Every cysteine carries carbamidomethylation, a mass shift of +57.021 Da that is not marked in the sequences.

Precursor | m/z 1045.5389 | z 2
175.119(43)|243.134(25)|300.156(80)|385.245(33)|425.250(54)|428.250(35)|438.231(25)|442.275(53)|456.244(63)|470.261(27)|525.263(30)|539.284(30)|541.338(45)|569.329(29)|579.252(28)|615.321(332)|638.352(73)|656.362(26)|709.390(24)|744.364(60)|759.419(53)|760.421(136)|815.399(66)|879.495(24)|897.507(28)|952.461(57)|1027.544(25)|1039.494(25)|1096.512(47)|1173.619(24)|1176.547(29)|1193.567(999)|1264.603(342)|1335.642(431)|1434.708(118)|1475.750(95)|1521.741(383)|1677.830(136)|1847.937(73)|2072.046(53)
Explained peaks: 175.12 -> y1 | 615.32 -> y6 | 744.36 -> y7 | 815.40 -> y8 | 952.46 -> y9 | 1039.49 -> y10 | 1096.51 -> y11 | 1193.57 -> y12 | 1264.60 -> y13 | 1335.64 -> y14 | 1434.71 -> y15 | 1521.74 -> y16 | 1677.83 -> y18 | 1847.94 -> y20 | 243.13 -> b2 | 300.16 -> b3 | 470.26 -> b5 | 569.33 -> b6 | 656.36 -> b7 | 897.51 -> b10 | 1475.75 -> b16 | 1176.55 -> y12-NH3 | 638.35 -> b7-H2O | 879.50 -> b10-H2O | 541.34 -> a6 | 579.25 -> int(PGSHAE)
Suggested sequence: IEGLGVSVAAPGSHAEPGGTQR
Reliability: 0.99
Modified residues: none
Molecular formula: C88H144N28O31
Calculated monoisotopic mass: 2089.0552 Da
Intensity explained: 85%
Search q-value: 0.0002
Source protein: Styrene monooxygenase StyA (styA1, A0ABY3YZ84)
Protein positions: 72-93
Observed mass: 2089.063 Da
Order not fixed by the main ion series: I1-E2, P17-Q21

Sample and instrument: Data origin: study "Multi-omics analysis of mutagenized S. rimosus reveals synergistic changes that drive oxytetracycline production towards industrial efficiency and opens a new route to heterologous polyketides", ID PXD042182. The sample was taken from Streptomyces rimosus subsp. rimosus. Peptides were produced with trypsin as the protease. Acquired on Q Exactive HF. Charge deconvolution was applied to those fragments whose charge was readable.